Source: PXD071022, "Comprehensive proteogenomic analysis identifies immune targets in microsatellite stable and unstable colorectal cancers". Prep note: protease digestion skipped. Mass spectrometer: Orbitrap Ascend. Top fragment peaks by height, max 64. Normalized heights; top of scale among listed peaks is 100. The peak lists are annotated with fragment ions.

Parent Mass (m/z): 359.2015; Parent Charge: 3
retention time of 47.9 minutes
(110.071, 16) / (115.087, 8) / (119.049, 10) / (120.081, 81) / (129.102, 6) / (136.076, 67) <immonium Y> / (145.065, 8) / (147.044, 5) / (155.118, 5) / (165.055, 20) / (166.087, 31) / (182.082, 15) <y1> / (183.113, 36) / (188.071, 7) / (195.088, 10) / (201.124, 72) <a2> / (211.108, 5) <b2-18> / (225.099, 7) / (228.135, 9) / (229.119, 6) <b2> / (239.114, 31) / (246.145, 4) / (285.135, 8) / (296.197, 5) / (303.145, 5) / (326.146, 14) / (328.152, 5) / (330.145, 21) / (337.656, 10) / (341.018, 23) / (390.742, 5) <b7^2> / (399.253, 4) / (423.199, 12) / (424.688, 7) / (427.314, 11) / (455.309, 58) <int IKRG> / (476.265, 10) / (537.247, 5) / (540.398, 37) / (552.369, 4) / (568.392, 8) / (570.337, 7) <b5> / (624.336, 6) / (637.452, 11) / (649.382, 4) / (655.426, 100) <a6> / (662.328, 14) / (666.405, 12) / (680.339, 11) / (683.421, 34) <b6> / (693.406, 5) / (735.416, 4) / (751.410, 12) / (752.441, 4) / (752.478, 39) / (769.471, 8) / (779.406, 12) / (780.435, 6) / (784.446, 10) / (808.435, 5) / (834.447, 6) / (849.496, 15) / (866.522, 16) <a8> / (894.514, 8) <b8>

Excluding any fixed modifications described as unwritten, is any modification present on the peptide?
The answer is no.

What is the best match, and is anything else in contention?
DIKRGIPNY
Conf.: confident, 98%
Next best: none
Probably co-isolated: THSPKEVMF [z=3] - y1 166.09, b2 239.11, b3 326.15, b4 423.20, b6 680.34, b7 779.41